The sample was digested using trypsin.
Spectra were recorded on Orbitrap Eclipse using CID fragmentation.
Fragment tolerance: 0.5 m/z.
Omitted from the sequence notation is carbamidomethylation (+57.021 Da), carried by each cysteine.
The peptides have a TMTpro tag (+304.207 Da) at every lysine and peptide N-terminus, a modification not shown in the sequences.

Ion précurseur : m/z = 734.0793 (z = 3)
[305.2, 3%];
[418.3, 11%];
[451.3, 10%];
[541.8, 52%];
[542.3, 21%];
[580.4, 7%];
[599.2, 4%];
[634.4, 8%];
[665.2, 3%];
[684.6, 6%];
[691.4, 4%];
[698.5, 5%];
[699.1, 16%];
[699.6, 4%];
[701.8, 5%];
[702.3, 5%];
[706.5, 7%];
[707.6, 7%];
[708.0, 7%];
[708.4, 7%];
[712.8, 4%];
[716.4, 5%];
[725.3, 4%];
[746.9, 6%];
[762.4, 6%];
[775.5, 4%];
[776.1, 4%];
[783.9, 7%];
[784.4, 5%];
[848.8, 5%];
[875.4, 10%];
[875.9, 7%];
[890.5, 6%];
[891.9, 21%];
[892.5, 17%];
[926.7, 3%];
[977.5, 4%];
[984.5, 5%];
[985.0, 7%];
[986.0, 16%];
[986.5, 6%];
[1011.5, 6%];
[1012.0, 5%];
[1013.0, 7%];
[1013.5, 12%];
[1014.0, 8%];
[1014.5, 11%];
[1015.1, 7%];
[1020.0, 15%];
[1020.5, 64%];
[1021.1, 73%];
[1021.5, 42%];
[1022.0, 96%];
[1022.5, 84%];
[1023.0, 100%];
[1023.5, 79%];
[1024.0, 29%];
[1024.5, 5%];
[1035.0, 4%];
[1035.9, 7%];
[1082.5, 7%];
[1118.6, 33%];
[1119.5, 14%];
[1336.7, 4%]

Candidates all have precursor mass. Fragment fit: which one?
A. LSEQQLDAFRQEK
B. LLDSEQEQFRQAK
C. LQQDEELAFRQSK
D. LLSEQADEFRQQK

Select A (LSEQQLDAFRQEK). Tally of matched b and y ions: 18 for A, 7 for B, 5 for C and 5 for D.

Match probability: 99%
Peak labels: 418.3 = b1; 451.3 = y1; 541.8 = y6++; 580.4 = y2; 599.2 = y7++; 634.4 = b3; 691.4 = y3-NH3; 708.4 = y3; 746.9 = b10++; 762.4 = b4; 783.9 = y10++; 875.4 = b12++; 890.5 = b5; 891.9 = y12++; 986.5 = b6-NH3; 1011.5 = y5; 1082.5 = y6; 1118.6 = b7; 1119.5 = b7 isotope; 1336.7 = b9